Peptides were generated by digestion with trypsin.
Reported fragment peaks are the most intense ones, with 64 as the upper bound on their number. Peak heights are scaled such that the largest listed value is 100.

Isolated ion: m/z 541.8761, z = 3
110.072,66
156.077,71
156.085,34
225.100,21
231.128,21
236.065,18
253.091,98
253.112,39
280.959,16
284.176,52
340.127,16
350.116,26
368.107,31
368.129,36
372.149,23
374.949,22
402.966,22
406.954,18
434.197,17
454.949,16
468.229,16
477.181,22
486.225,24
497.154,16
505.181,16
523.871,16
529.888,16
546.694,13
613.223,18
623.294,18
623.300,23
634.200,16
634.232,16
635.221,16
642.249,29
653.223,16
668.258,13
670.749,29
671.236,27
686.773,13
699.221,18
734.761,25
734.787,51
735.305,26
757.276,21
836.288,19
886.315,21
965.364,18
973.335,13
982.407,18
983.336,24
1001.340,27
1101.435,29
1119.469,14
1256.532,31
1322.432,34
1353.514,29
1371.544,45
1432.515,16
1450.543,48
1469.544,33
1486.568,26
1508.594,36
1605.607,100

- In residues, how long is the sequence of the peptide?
  It has 13 residues.

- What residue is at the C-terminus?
  H = histidine.

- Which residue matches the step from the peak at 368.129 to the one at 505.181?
  The separation is 137.052, consistent with histidine (H) at residue mass 137.059.

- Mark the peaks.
  y1 at 156.077, y2 at 284.176, y4 at 486.225, y5 at 623.294, y8 at 982.407, y9 at 1119.469, y10 at 1256.532, y11 at 1371.544, y12 at 1508.594, b2 at 253.091, b3 at 368.129, b4 at 505.181, b5 at 642.249, b6 at 757.276, b7 at 886.315, b8 at 1001.340, b10 2+ at 613.223, b12 2+ at 734.787, y4-H2O at 468.229, y8-NH3 at 965.364, y9-H2O at 1101.435, y11-H2O at 1353.514, b3-H2O at 350.116, b8-H2O at 983.336, b11-H2O at 1322.432, b12-H2O at 1450.543, a2 at 225.100, a3 at 340.127, imm H at 110.072

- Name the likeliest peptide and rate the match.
  * DHDHHDEDHSDKH (high, 99%)

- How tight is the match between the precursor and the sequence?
  The mass error is -1.8 ppm, as the calculated m/z is 541.8771.

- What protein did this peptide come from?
  Zinc ABC transporter substrate-binding protein (BB468_07575, A0AB36S1Z1, Helicobacter pylori), residues 144 to 156 (other genes whose proteins hold it: 11).